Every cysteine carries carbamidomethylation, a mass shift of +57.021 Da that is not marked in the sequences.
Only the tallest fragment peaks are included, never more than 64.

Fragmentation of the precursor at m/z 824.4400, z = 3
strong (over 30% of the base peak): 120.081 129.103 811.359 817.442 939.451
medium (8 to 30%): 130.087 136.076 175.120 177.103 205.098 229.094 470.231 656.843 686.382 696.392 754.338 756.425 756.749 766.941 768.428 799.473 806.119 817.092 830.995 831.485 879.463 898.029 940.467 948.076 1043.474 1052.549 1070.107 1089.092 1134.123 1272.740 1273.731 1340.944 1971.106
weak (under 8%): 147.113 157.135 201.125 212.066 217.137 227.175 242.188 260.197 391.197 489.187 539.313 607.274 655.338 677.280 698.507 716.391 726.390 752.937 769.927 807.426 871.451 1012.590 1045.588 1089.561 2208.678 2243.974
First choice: GFEDEVKKLLLFLKGFSESER
Confidence: 90%
Competing matches: none close
PTMs: none
Molecular formula: C114H179N27O34
Theoretical neutral mass: 2470.3108 Da
Precursor error: -5.1 ppm
Share of listed intensity explained: 46%
Backbone bonds with an ion: 12 of 20
Protein: eIF5-mimic protein 2 (BZW1, Q7L1Q6)
Location: 127-147
Organism: Homo sapiens
Order not shown by the fragments: G1-F2, E3-V6, S17-E18, S19-E20
Ions assigned: 120.081 Imm-F, 175.120 y1, 177.103 a2, 205.098 b2, 227.175 LL internal, 242.188 KL internal, 391.197 y3, 470.231 y8 2+, 607.274 y5, 656.843 y11 2+, 677.280 b6, 754.338 y6, 766.941 b13 2+, 769.927 y13 2+, 811.359 y7, 830.995 b14 2+, 898.029 y15 2+, 939.451 y8, 1052.549 y9, 1134.123 y19 2+, 1272.740 b11

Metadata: Taxon: Homo sapiens. Enzyme used for proteolysis: trypsin. Fragment ions were generated by HCD.